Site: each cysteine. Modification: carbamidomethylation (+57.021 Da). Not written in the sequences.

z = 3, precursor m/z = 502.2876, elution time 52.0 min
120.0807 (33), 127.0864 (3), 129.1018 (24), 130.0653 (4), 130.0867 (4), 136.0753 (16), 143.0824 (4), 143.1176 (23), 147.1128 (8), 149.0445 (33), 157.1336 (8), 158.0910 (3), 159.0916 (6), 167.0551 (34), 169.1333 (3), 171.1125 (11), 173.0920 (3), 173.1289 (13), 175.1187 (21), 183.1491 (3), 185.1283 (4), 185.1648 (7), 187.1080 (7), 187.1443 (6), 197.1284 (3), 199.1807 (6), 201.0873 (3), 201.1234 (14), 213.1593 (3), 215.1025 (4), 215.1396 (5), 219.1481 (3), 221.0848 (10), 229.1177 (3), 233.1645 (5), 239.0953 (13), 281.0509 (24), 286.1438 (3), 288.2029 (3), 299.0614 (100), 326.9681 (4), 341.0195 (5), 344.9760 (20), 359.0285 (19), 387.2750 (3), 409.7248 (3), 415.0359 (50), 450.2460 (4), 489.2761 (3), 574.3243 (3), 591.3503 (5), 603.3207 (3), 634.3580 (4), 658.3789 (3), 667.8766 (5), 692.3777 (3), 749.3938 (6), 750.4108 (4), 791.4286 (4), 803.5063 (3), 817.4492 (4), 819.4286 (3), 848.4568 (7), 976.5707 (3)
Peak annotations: 175.1187 y1 +R, 450.2460 y3 +QF, 634.3580 y5 +LA, 749.3938 y6 +D, 848.4568 y7 +V, 976.5707 y8 +K, 667.8766 y12++, 171.1125 b2 +AV, 158.0910 y1-NH3, 143.1176 a2, 120.0807 imm(F)
Candidates, best first:
1. AVTGSLKVDLAQFR, high
PTMs: none
Formula: C67H113N19O20
Calculated monoisotopic mass: 1503.8409 Da
Error: +0.0 ppm
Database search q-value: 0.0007
Precursor neutral mass: 1503.841 Da

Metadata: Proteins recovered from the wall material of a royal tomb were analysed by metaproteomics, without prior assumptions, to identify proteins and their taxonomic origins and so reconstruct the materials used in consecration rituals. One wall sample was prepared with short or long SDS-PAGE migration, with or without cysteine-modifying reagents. Proteins were digested with trypsin. Source instrument: Orbitrap Exploris 480.